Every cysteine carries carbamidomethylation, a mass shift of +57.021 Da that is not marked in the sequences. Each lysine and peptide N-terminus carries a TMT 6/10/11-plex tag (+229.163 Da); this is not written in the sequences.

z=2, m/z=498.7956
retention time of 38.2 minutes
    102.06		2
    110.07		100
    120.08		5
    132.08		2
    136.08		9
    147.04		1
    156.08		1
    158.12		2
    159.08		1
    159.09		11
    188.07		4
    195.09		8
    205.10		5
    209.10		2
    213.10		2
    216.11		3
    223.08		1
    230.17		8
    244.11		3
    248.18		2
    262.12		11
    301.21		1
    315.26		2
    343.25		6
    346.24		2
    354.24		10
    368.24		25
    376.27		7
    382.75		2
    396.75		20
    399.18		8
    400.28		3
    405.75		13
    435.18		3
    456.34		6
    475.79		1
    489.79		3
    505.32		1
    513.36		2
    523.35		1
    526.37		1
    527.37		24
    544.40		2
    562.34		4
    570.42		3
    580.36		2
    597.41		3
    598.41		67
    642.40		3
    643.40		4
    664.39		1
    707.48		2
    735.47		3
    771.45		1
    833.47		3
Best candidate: ILAAHGW (firm)
Molecular formula: C45[13C]4H74N11[15N]O10 | Theoretical neutral mass: 995.5755 Da | Precursor error: +1.1 ppm | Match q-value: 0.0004 | Order taken from the database: none
Fragment annotation:
205.10,y1+
262.12,y2+
399.18,y3+
343.25,b1+
456.34,b2+
527.37,b3+
598.41,b4+
735.47,b5+
368.24,b5++
396.75,b6++
244.11,y2-H2O+
315.26,a1+
570.42,a4+
707.48,a5+
489.79,precursor-H2O++
195.09,int HG
209.10,int AH
110.07,imm H
159.09,imm W
230.17,cleaved tag

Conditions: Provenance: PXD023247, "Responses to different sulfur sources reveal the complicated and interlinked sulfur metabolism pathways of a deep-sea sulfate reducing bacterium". Organism(s): Oceanidesulfovibrio marinus. Cells lysed by sonication in 8 M urea; reduced, alkylated, trypsin digested; TMT labelled, pooled; high-pH reverse-phase fractionation; nanoLC-MS/MS on Q Exactive Plus, NSI positive mode, data-dependent acquisition. enzyme=trypsin. Acquired on Q Exactive Plus with HCD.